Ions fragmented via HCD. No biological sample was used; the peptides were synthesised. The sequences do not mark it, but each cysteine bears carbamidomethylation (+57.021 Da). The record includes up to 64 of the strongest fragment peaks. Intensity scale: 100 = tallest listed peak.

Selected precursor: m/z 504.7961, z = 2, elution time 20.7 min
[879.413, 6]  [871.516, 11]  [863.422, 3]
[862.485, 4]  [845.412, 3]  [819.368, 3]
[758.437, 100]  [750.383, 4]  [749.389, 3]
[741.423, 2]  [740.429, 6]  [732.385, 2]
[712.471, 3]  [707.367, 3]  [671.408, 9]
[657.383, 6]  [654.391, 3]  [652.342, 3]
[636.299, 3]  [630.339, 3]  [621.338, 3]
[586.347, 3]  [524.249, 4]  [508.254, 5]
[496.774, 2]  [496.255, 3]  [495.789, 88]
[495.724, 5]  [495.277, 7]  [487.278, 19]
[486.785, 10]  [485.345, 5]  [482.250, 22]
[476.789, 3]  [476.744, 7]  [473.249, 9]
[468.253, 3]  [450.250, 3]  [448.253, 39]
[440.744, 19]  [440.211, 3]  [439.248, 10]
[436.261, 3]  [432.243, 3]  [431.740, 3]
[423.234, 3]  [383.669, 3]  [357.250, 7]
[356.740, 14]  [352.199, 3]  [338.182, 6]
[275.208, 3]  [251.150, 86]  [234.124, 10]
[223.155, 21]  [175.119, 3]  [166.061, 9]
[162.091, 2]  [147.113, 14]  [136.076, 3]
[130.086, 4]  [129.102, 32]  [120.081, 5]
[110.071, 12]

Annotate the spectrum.
110.071 is H immonium, 129.102 is y1-H2O, 130.086 is y1-NH3, 147.113 is y1, 223.155 is a2, 251.150 is b2, 338.182 is b3, 357.250 is y3, 423.234 is b8-NH3^2, 431.740 is b8^2, 439.248 is y8-H2O^2, 448.253 is y8^2, 485.345 is y4, 495.789 is precursor-H2O^2, 496.255 is a5, 524.249 is b5, 652.342 is b6, 671.408 is y6, 740.429 is y7-H2O, 749.389 is b7, 758.437 is y7, 862.485 is b8

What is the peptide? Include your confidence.
LHSGEKPLK, confident

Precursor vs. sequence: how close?
Calculation gives m/z 504.7955, hence an error of +1.3 ppm.

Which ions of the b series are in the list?
b2, b3, b5, b6, b7 and b8.

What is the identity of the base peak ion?
m/z 758.437 is identified as y7, representing the last 7 residues (SGEKPLK), charge 1+.

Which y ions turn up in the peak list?
y1, y3, y4, y6, y7 and y8.